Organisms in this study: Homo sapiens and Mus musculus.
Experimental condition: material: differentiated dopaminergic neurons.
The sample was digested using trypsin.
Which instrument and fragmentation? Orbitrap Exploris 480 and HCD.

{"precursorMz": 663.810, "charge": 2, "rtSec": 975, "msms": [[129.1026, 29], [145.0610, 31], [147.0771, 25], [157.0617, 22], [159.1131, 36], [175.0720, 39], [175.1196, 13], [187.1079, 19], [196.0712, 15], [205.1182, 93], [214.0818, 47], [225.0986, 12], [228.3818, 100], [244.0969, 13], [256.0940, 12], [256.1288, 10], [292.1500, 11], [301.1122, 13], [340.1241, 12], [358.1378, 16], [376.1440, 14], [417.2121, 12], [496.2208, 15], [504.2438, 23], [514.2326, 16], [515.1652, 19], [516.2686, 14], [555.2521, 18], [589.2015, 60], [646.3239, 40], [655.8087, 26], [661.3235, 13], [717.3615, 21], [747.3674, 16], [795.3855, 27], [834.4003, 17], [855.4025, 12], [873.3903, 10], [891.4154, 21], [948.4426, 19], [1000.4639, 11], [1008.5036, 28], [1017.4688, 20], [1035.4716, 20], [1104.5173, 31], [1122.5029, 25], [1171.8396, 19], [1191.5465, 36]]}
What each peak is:
205.12: y2
292.15: y3
795.39: y9
1008.50: y12
145.06: b2
376.14: b5
747.37: b9
834.40: b10
891.42: b11
948.44: b12
1035.47: b13
1122.50: b14
187.11: y2-H2O
214.08: b3-H2O
301.11: b4-H2O
358.14: b5-H2O
514.23: b7-H2O
1017.47: b13-H2O
147.08: internal-SS-CO
157.06: internal-SS-H2O
175.07: internal-SS
Call: GSSSGGVKSSGGSSSV 0.99
Formula: C50H87N17O25; Matched intensity: 46%; Bond coverage: 10 of 15; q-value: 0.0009; Protein match: Keratin, type II cytoskeletal 1 (KRT1, P04264); Location: 617-632; Organism: Homo sapiens; Neutral mass: 1325.605 Da; Cleavage: one end was not made by the enzyme; Order not shown by the fragments: G1-S2, G6-V7, K8-S9, S15-V16